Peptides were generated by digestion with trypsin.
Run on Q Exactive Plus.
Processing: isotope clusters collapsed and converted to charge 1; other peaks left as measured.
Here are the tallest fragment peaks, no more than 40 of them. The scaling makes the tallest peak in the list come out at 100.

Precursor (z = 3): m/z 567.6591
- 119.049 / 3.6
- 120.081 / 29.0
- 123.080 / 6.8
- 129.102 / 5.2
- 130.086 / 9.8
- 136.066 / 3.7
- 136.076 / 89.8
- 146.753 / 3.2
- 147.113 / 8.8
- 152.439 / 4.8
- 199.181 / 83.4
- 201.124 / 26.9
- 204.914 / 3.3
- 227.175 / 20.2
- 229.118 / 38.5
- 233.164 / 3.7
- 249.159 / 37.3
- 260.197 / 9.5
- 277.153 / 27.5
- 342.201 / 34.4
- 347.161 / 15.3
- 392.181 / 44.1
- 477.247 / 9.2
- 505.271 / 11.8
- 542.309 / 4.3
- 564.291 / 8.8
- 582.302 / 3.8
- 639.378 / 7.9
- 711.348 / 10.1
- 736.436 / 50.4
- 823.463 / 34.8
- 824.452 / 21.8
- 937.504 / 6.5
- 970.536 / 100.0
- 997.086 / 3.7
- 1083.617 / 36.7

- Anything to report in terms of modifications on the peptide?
  No, none to report.

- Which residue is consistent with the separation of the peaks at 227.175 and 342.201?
  The interval measures 115.026 and matches aspartate (D), residue mass 115.027.

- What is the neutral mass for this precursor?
  1699.955 Da, calculated as (m/z − 1.00728) × 3.

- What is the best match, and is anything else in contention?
  LLDLYIFSPHIEIK - 0.99

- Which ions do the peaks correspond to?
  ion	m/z
y8	970.54
imm. Y	136.08
a2	199.18
y6	736.44
DLY internal	392.18
LD internal	229.12
LY-CO internal	249.16
y9	1083.62
y7	823.46
b3	342.20
imm. F	120.08
LY internal	277.15
LD-CO internal	201.12
b2	227.18
y1-NH3	130.09
y2	260.20
PHIE internal	477.25
y1	147.11
y5	639.38
y1-H2O	129.10
y9++	542.31

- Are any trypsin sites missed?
  None were missed.

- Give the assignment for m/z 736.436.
  At m/z 736.436 the ion is y6, which denotes the last 6 residues (PHIEIK), charge 1+.

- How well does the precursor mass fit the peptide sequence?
  The deviation from the calculated m/z of 567.6589 is +0.3 ppm.